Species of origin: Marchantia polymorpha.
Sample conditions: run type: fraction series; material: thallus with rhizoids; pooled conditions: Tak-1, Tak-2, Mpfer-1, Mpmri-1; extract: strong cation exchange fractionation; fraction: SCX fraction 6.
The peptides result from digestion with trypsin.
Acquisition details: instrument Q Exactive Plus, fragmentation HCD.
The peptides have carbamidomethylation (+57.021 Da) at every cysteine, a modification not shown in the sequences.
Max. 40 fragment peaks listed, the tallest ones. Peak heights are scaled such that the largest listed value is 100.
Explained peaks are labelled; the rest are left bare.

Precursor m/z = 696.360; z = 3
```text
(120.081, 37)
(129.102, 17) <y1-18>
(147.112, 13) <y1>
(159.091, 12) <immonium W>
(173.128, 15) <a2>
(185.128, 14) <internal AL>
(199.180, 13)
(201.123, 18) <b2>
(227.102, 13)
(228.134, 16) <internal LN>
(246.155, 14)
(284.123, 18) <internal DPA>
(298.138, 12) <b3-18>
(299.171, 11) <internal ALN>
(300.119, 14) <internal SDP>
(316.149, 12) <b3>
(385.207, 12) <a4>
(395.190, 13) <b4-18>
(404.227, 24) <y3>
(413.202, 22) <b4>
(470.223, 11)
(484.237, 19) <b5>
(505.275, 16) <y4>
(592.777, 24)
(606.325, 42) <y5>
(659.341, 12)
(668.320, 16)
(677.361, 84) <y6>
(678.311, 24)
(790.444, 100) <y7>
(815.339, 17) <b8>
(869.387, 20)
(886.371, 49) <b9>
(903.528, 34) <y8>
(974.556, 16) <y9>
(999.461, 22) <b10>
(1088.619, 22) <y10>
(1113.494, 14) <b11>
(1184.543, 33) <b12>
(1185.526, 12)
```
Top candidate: LSDPASDEALNALLATTWAK
Probability correct: 0.99
Modified residues: none
Molecular formula: C92H147N23O32
Calculated mass: 2086.0582 Da
Share of listed intensity explained: 78%
Backbone bonds with an ion: 15 of 19
Order not shown by the fragments: L1-S2, S6-E8, W18-A19